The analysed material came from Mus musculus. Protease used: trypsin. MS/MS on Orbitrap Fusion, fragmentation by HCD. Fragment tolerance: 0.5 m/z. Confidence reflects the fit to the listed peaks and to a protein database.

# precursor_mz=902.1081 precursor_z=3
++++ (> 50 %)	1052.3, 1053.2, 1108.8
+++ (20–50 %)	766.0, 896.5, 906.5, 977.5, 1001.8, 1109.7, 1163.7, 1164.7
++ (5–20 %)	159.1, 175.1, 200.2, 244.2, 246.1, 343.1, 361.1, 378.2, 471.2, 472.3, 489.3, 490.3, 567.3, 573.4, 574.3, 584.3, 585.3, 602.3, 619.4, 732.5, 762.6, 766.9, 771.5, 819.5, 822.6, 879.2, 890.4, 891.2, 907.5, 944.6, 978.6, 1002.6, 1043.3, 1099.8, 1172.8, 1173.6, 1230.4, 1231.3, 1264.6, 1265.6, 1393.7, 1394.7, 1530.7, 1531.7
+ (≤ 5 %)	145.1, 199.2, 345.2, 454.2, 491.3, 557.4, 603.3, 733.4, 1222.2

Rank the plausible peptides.
SGTDQITNMLIHETWASSIEALMR
How sure: 99%

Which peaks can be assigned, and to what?
m/z 1052.3: y18^2+
m/z 1108.8: y19^2+
m/z 906.5: y8
m/z 977.5: y9
m/z 1163.7: y10 or y20-H2O^2+
m/z 1001.8: y17^2+
m/z 896.5: precursor-H2O^3+
m/z 766.0: y13^2+
m/z 1172.8: y20^2+
m/z 978.6: y9 iso1
m/z 1230.4: y21^2+
m/z 879.2: y15^2+
m/z 907.5: y8 iso1
m/z 489.3: b5
m/z 619.4: y5
m/z 819.5: y7
m/z 944.6: y16^2+
m/z 1043.3: y18-H2O^2+ or b19^2+
m/z 602.3: b6
m/z 471.2: b5-H2O
m/z 490.3: y4
m/z 1264.6: y11
m/z 361.1: b4
m/z 762.6: b14-H2O^2+
m/z 159.1: immonium W
m/z 822.6: y14^2+
m/z 246.1: b3
m/z 1393.7: y12
m/z 891.2: b16-H2O^2+
m/z 1530.7: y13
m/z 343.1: b4-H2O
m/z 732.5: y6
m/z 1394.7: y12 iso1
m/z 771.5: b14^2+
m/z 585.3: b6-NH3
m/z 1531.7: y13 iso1
m/z 584.3: b6-H2O
m/z 175.1: y1
m/z 491.3: y4 iso1
m/z 145.1: b2
m/z 603.3: b6 iso1

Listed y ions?
y1, y4, y5, y6, y7, y8, y9, y11, y12, y13, y14, y15, y16, y17, y18, y19, y20 and y21.

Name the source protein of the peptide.
A-kinase anchor protein SPHKAP (Sphkap, Q6NSW3), residues 1281 to 1304.

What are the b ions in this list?
b2, b3, b4, b5, b6 and b14.